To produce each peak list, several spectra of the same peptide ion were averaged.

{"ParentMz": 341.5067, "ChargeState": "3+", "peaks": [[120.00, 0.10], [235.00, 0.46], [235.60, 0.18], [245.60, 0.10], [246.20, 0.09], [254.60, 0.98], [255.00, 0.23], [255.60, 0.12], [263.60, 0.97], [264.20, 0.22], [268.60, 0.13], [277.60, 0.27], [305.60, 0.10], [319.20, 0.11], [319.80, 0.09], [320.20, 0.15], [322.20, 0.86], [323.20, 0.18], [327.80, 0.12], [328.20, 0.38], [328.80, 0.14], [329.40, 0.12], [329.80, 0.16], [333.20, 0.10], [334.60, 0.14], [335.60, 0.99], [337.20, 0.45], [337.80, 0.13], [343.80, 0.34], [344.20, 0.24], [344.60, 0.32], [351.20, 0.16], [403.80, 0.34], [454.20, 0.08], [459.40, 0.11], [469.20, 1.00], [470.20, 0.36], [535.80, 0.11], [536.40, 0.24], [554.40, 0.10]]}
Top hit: DTHSIFFR (0.99)
PTMs: none; Molecular formula: C47H67N13O13; Monoisotopic mass: 1021.4981 Da; Share of listed intensity explained: 29%; Bonds covered: 4 of 7; From protein: Dolichyl-diphosphooligosaccharide--protein glycosyltransferase 48 kDa subunit (ddost, Q6NYS8); Position in protein: 43-50; Organism: Danio rerio
Peak labels:
322.20 → y2
469.20 → y3
403.80 → y6²⁺
454.20 → y7²⁺
554.40 → b5
277.60 → b5²⁺
351.20 → b6²⁺
120.00 → imm F
470.20 → y3 iso1

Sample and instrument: The sample is from Danio rerio. Dissociation method: CID. MS2 resolution: low (0.5 m/z tolerance).